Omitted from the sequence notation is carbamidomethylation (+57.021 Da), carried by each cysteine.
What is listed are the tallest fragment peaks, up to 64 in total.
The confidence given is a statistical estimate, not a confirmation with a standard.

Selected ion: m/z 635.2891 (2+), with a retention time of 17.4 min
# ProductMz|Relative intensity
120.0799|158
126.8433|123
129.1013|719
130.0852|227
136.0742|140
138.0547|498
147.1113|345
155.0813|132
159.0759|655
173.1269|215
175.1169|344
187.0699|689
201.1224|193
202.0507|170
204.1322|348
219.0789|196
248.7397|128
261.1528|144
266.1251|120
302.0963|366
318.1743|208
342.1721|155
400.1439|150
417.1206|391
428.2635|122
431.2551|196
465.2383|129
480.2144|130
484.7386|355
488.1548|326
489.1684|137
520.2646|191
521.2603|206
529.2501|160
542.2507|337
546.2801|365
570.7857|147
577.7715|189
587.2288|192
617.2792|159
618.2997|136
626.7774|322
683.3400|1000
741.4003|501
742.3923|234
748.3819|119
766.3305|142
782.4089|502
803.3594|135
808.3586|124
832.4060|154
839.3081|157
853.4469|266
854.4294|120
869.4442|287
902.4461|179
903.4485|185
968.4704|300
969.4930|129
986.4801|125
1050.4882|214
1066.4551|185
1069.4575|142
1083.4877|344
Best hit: DADDAVHDLNGK, high
Molecular formula: C51H80N16O22 | Error: +0.3 ppm | Matched intensity: 59% | Protein match: Probable splicing factor, arginine/serine-rich 2 (rsp-2, Q23120) | Position in protein: 47-58 | Protein's organism: Caenorhabditis elegans | Neutral mass: 1268.564 Da | Order not fixed by the main ion series: none
Peak labels: 129.1013 y1-H2O | 130.0852 y1-NH3 | 147.1113 y1 | 159.0759 a2 | 187.0699 b2 | 204.1322 y2 | 302.0963 b3 | 318.1743 y3 | 342.1721 y6(2+) | 417.1206 b4 | 431.2551 y4 | 465.2383 int. VHDL | 480.2144 int. HDLN | 484.7386 y9(2+) | 488.1548 b5 | 529.2501 y5-NH3 | 542.2507 y10(2+) | 546.2801 y5 | 577.7715 y11(2+) | 587.2288 b6 | 626.7774 parent-NH3(2+) | 683.3400 y6 | 782.4089 y7 | 839.3081 b8 | 853.4469 y8 | 968.4704 y9 | 1066.4551 y10-NH3 | 1083.4877 y10

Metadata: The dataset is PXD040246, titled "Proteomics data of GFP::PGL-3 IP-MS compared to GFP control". Species sampled: Caenorhabditis elegans. The sample: material: embryos; treatment: heat stress (26 °C); extract: GFP-Trap immunoprecipitation. Protein cleavage by trypsin. Instrument used: Orbitrap Exploris 480. Fragmentation used: HCD.